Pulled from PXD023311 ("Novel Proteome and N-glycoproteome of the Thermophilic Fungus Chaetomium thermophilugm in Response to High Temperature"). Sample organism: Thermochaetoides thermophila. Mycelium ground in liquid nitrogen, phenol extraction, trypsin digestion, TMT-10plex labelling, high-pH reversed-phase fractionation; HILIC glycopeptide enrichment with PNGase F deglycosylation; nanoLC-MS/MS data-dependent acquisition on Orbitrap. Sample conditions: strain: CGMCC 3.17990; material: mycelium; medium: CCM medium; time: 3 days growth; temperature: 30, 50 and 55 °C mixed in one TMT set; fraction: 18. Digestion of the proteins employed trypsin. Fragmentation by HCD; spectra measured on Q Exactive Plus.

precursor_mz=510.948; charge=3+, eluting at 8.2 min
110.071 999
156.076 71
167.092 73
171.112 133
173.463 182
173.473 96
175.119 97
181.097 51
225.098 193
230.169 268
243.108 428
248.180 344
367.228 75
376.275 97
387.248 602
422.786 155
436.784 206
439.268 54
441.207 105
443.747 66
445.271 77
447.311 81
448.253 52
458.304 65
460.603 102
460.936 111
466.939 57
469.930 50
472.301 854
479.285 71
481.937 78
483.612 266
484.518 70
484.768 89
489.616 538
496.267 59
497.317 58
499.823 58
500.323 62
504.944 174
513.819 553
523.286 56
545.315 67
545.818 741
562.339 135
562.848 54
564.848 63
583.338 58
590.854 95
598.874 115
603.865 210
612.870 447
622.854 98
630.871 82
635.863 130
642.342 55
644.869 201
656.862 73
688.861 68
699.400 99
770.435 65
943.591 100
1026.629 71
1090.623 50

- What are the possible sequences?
  1. (+229.16)-K(+229.16)ADVAM(+15.99)PTHS (fairly high)

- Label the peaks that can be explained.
  243.108 y2, 441.207 y4, 387.248 b3^2, 436.784 b4^2, 943.591 b5, 472.301 b5^2, 1090.623 b6, 545.818 b6^2, 644.869 b8^2, 225.098 y2-H2O, 1026.629 b6-CH4SO, 635.863 b8-H2O^2, 489.616 precursor-CH4SO^3, 504.944 precursor-H2O^3, 171.112 VA internal, 110.071 imm(H), 230.169 whole tag

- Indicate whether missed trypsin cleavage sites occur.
  The chain stayed uncut after K1, which makes 1.

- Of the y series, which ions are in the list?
  y2 and y4.

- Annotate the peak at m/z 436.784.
  You are looking at b4^2 at m/z 436.784, which corresponds to the first 4 residues (KADV), charge 2+.